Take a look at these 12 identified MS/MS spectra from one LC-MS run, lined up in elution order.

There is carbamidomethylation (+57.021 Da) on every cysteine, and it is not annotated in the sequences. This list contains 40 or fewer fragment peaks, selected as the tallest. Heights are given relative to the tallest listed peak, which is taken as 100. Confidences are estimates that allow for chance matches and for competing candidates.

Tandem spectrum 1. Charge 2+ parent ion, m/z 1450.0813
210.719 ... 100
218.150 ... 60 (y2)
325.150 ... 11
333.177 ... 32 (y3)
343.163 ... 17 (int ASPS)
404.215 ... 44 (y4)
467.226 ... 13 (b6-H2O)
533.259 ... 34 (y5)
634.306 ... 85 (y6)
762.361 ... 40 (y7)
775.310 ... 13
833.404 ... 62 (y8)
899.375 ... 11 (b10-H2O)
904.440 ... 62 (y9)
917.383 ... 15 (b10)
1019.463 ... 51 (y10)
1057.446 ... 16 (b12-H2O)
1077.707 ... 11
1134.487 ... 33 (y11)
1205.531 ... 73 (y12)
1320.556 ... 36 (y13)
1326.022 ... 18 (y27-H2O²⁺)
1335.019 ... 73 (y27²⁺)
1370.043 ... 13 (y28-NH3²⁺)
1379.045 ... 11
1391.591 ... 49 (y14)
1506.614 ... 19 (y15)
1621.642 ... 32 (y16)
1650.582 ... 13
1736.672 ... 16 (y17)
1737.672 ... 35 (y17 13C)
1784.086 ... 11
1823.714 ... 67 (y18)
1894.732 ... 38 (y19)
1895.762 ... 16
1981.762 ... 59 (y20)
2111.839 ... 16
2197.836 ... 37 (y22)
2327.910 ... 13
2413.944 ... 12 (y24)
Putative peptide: AASPSASESESASDDDADADDAAQTEADAK selected as M+1
Confidence in the match: almost certain, 99%
Modified residues: none
Source protein: PRTRC system protein E (PHG311, Q7WX31)
Protein positions: 102-131

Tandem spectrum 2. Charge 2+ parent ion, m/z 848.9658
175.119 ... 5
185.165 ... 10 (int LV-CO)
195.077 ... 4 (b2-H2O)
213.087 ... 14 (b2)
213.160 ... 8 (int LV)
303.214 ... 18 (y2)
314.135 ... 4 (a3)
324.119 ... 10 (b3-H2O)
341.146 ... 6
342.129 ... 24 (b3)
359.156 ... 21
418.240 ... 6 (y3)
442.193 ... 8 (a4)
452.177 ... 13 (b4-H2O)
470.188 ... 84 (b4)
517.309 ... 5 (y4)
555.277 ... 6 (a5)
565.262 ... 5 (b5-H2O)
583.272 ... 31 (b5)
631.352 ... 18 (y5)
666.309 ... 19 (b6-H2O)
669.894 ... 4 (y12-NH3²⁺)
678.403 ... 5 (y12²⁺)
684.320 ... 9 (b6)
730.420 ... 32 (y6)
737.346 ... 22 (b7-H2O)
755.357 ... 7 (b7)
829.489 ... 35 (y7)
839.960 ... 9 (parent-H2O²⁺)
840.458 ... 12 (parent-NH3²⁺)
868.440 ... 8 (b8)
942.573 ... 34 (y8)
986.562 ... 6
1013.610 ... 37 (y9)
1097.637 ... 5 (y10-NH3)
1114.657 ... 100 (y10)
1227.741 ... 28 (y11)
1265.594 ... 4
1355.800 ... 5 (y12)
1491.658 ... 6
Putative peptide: [+26.0157]-EGEQITALVVNVDRK
Confidence in the match: highly likely, 90%
Modified residues: an acetaldehyde adduct on the N-terminus
Source protein: 30S ribosomal protein S1 (rpsA, Q0KDH6)
Protein positions: 502-516

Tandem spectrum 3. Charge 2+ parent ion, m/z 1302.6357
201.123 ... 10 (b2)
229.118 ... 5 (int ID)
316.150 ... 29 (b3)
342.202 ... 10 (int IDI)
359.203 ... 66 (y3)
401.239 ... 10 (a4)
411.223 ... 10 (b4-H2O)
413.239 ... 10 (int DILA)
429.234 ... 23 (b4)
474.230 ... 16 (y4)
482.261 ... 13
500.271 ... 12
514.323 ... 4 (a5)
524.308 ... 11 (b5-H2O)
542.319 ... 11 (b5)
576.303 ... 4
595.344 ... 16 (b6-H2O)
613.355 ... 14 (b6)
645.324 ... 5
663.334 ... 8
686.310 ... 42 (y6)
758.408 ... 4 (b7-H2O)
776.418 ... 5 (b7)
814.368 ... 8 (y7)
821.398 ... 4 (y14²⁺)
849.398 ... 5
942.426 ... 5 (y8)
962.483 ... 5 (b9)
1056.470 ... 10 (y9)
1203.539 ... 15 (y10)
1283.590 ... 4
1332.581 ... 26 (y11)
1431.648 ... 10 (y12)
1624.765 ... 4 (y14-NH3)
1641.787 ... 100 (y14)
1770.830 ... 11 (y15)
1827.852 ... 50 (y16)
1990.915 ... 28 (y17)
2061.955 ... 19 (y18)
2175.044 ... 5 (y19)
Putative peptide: SIDILAYGEPLVEFNQQPDDPSR selected as M+1
Confidence in the match: almost certain, 99%
Modified residues: none
Source protein: 2-Keto-3-deoxygluconate kinase (kdgK, Q0K1X2)
Protein positions: 2-24

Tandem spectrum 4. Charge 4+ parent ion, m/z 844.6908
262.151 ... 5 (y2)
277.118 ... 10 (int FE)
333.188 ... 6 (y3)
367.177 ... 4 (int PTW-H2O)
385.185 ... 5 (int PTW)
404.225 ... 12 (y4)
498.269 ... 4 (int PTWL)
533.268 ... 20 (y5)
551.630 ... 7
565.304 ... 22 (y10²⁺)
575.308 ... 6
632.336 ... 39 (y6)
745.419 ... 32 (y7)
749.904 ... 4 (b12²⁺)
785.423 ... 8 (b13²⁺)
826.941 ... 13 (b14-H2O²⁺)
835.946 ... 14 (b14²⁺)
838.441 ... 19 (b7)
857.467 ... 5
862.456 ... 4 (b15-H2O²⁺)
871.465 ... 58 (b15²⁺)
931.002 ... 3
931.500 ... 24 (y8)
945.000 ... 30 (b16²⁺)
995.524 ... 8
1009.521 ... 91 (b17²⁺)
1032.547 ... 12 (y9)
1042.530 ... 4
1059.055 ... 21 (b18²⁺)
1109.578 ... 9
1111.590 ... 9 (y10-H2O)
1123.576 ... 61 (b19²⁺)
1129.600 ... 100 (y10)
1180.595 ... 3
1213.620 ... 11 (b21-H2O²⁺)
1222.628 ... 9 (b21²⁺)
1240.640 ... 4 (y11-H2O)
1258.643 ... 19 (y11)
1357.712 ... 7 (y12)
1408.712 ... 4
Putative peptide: IDRIPQDLRDIYATAFEVEPTWLVEAASR selected as M+1
Confidence in the match: almost certain, 99%
Modified residues: none
Source protein: Ribonucleoside-diphosphate reductase (nrdA, Q0K6R1)
Protein positions: 843-871

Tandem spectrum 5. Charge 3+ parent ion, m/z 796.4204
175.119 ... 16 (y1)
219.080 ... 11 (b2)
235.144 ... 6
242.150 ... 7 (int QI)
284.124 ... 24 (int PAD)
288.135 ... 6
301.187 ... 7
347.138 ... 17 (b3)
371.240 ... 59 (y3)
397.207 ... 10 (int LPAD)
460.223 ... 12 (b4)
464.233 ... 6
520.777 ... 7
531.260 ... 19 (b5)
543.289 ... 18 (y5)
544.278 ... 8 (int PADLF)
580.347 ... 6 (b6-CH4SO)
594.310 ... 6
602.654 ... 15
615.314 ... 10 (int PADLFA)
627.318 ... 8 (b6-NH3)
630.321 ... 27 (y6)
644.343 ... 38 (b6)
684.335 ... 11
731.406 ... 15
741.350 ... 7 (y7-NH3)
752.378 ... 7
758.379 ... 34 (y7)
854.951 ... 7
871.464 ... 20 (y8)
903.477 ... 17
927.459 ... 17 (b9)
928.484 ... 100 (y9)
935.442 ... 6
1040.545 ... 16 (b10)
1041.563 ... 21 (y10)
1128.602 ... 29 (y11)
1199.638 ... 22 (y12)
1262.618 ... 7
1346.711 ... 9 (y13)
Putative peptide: AM[+15.9949]QIALPADLFASLGIQSGDPVR selected as M+1
Confidence in the match: almost certain, 99%
Modified residues: oxidation on M2
Source protein: NADH-quinone oxidoreductase (nuoG, Q0KCS4)
Protein positions: 706-728

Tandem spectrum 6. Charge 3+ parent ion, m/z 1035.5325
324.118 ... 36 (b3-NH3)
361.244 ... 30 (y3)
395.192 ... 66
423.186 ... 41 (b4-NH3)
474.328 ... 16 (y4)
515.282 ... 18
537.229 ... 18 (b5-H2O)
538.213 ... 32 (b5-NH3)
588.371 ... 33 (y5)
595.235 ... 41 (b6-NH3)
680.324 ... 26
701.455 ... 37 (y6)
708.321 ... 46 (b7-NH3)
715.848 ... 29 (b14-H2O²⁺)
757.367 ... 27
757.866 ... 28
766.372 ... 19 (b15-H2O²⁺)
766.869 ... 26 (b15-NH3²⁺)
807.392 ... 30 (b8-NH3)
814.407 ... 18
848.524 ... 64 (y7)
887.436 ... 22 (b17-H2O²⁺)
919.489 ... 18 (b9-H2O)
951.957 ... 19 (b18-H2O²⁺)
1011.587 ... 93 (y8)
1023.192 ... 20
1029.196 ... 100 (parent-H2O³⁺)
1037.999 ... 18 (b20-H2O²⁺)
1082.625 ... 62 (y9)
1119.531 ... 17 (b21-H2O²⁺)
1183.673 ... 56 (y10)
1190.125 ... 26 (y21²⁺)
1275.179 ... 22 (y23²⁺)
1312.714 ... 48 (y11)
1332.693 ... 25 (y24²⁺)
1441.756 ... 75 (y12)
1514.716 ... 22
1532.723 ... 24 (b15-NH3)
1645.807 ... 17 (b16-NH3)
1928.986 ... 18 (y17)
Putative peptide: QPDVDGIVITHGTDTIEETAYFLNLTLK selected as M+1
Confidence in the match: almost certain, 98%
Modified residues: none
Source protein: Asparaginase (ansA, Q0KAG0)
Protein positions: 126-153

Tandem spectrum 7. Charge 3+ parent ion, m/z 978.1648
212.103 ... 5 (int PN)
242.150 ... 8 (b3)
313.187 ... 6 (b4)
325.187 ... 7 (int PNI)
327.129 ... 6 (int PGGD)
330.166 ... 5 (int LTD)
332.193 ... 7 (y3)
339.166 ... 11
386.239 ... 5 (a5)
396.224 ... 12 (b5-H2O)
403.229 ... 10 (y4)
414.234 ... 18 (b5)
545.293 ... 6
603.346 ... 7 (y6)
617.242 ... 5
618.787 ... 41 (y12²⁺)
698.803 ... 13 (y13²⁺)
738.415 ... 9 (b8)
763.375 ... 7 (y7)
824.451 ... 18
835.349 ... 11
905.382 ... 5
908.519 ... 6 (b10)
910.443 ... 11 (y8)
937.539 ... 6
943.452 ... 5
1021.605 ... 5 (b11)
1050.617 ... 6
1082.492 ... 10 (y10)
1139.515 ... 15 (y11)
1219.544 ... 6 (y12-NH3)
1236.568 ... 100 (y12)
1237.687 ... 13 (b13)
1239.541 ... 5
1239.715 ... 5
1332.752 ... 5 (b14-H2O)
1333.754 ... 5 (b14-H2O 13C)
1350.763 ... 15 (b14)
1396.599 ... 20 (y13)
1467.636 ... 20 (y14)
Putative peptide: AGLATPNIGLLTDIIACPGGDFCSLANAK selected as M+2
Confidence in the match: almost certain, 99%
Modified residues: only the fixed ones
Source protein: Nitrite/sulfite reductase (cysI1, Q0K7E6)
Protein positions: 400-428

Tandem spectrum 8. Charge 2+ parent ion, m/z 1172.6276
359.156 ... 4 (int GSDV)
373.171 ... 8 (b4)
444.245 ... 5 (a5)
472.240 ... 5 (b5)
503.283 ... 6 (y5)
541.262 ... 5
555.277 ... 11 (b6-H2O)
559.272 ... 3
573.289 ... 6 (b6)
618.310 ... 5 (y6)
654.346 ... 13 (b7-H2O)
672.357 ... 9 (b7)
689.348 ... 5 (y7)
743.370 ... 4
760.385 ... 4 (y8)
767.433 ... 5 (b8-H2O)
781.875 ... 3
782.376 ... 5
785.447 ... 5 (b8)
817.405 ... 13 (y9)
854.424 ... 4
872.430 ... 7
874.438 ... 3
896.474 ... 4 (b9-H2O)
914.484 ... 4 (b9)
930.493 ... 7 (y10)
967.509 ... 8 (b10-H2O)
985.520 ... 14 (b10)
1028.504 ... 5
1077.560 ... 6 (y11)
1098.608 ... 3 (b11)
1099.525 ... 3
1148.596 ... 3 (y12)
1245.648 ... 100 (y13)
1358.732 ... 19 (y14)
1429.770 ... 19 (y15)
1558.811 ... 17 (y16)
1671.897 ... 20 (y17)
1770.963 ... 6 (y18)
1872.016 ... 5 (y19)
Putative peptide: LGSDVTVLEALPAFLGAADEGVAK selected as M+1
Confidence in the match: almost certain, 99%
Modified residues: none
Source protein: Dihydrolipoyl dehydrogenase (odhL, P52992)
Protein positions: 204-227

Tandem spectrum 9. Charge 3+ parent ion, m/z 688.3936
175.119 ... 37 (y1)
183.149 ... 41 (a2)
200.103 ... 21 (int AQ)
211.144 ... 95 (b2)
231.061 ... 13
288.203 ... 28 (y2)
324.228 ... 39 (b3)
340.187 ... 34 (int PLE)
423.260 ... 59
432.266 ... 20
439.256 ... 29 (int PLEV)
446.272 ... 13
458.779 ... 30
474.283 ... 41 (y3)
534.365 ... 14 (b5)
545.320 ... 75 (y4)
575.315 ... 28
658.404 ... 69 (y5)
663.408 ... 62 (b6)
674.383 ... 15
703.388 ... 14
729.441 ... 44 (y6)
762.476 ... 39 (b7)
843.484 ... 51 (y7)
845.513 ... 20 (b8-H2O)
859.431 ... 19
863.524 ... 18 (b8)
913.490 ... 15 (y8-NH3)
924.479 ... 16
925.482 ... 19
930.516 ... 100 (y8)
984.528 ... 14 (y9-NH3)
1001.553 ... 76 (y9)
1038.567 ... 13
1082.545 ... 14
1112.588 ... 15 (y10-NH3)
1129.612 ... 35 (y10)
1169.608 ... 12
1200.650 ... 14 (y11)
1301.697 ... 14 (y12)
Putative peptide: PLLPLEVTAQASNALAWLR
Confidence in the match: almost certain, 99%
Modified residues: none
Source protein: UDP-N-acetylmuramoyl-L-alanyl-D-glutamate--2,6-diaminopimelate ligase (murE, Q0K6L9)
Protein positions: 5-23

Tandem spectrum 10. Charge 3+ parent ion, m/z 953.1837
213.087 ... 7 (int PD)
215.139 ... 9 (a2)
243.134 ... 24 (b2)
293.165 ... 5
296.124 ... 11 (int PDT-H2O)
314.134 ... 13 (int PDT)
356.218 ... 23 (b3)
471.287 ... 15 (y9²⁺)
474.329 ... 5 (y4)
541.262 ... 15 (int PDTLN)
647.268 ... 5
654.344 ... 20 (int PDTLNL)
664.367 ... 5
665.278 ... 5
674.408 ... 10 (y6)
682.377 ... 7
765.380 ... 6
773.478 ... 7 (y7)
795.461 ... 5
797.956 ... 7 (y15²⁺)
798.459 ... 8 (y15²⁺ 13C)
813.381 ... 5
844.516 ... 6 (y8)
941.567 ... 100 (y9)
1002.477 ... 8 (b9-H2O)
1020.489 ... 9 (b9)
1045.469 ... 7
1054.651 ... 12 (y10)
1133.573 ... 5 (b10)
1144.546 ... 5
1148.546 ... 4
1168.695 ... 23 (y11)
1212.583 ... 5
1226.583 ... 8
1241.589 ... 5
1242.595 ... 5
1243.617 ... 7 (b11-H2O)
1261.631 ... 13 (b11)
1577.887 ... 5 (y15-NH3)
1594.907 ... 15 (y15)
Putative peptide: LELIGDDYTLQPDTLNLPAVAETLIK selected as M+2
Confidence in the match: highly likely, 90%
Modified residues: none
Source protein: Thiazole synthase (thiG, Q0KF31)
Protein positions: 110-135

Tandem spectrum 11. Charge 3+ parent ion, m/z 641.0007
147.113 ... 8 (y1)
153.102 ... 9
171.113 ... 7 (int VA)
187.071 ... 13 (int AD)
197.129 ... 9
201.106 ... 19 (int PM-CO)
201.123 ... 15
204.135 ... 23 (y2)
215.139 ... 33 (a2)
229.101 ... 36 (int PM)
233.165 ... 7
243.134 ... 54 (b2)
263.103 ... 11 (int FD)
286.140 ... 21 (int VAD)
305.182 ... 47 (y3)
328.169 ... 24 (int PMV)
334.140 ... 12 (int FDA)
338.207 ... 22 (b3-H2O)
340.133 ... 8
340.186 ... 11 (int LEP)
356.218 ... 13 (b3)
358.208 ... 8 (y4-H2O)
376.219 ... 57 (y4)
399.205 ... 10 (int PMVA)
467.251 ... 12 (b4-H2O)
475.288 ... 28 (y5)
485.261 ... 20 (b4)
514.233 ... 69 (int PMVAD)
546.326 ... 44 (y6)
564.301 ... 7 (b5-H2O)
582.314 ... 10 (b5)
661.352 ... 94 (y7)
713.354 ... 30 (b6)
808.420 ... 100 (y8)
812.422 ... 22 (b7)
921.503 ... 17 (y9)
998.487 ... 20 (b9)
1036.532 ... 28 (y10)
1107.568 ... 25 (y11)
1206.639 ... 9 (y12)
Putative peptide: ELLEPMVADLFDAVATGK selected as M+2
Confidence in the match: almost certain, 99%
Modified residues: none
Source protein: Quinone oxidoreductase (H16_A0933, Q0KD42)
Protein positions: 273-290

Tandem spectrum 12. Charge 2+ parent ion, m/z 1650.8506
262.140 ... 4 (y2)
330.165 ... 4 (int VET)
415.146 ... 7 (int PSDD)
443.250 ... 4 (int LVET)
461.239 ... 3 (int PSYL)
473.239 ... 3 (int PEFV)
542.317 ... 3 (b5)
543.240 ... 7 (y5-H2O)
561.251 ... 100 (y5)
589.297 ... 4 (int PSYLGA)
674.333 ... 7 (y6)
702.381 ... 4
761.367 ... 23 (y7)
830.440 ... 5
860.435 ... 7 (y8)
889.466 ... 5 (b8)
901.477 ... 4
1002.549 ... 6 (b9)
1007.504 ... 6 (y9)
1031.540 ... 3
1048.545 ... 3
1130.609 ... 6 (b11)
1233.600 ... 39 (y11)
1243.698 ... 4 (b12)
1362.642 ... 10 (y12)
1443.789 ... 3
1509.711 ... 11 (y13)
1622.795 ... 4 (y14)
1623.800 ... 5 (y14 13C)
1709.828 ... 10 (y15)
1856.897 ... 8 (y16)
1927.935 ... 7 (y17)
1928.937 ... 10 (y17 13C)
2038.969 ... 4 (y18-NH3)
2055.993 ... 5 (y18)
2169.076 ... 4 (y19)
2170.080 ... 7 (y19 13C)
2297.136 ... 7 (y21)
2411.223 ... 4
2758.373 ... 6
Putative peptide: VLVETPSYLGALQAFSLFEPEFVSIPSDDK selected as M+2
Confidence in the match: almost certain, 99%
Modified residues: none
Source protein: PLP-dependent aminotransferase family protein (H16_A2662, Q0K8C9)
Protein positions: 113-142

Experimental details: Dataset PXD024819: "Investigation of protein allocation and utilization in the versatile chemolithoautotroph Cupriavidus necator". The sample comes from Cupriavidus necator H16. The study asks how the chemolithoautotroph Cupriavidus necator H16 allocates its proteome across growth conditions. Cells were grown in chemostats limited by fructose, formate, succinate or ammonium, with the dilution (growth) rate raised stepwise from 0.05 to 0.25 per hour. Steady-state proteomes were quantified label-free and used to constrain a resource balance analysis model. Sample details: strain: H16 (DSM 428); genome: GCA_000009285.2; material: whole cells; setting: chemostat steady state; medium: minimal medium, ammonium limitation (fructose carbon source); dilution rate: 0.20 per hour. The protein sample was treated with trypsin for digestion. Spectra were acquired by HCD fragmentation; the instrument was Q Exactive HF.